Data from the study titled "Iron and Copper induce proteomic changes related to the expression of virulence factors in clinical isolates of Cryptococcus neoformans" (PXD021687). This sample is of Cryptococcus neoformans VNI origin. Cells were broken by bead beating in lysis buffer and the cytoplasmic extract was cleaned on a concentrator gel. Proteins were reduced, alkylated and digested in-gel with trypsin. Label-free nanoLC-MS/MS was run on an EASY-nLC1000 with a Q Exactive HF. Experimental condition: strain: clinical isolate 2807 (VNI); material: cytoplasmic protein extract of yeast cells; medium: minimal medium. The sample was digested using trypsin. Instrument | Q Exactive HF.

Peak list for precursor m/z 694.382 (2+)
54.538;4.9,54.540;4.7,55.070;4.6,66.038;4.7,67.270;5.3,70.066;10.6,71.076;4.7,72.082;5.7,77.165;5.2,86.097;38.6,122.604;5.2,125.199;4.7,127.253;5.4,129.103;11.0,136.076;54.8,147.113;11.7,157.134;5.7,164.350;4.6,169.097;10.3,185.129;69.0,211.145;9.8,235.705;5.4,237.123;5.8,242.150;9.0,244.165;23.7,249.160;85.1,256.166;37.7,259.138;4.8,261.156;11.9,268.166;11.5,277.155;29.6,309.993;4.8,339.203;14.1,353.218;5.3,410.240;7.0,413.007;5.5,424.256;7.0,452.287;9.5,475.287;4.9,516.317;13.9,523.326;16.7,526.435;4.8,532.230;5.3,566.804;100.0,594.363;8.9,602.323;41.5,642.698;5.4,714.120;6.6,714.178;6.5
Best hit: LAAPAVAYDGSKPK
Posterior probability: 99%
Competing matches: none close
Mods: none; Chemical formula: C63H102N16O19; Theoretical neutral mass: 1386.7507 Da; Share of listed intensity explained: 65%; Bond coverage: 9 of 13; Protein: L-carnitine dehydratase/bile acid-inducible protein F (CNAG_03829, J9VNQ8); Protein's organism: Cryptococcus neoformans; Precursor neutral mass: 1386.749 Da
Peak labels: [(566.804, "y11²⁺"), (185.129, "b2"), (136.076, "immonium Y"), (602.323, "y12²⁺"), (86.097, "immonium L/I"), (256.166, "b3"), (244.165, "y2"), (523.326, "b6"), (339.203, "APAV internal"), (516.317, "y5"), (147.113, "y1"), (268.166, "PAV internal"), (129.103, "y1-H2O"), (70.066, "immonium P"), (169.097, "AP internal"), (242.150, "AVA internal"), (594.363, "b7"), (424.256, "b5"), (72.082, "immonium V"), (157.134, "a2"), (353.218, "b4")]